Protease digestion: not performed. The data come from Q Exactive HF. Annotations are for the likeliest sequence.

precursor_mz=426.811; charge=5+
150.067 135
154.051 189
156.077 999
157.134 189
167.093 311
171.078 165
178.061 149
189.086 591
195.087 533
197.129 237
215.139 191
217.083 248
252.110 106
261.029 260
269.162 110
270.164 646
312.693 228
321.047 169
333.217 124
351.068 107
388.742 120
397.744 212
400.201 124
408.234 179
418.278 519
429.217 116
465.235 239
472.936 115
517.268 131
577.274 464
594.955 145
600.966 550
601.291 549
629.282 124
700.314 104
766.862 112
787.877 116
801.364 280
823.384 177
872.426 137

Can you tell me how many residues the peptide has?
19 amino acid residues.

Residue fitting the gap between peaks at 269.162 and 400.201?
Gap 131.039: methionine (M), residue mass 131.040.

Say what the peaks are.
156.077 [y1], 189.086 [a2], 217.083 [b2], 269.162 [y2], 400.201 [y3], 429.217 [b8++], 465.235 [y8++], 577.274 [y15+++], 600.966 [y16+++], 601.291 [b11++], 629.282 [y5], 700.314 [y6], 801.364 [y7]

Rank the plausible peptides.
SELANARDESKKTANDMIH (99%)

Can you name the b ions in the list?
b2, b8 and b11.

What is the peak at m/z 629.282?
m/z 629.282: y5, the last 5 residues (NDMIH), charge 1+.

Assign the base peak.
It is y1 at m/z 156.077: the last residue (H), charge 1+.

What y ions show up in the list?
y1, y2, y3, y5, y6, y7, y8, y15 and y16.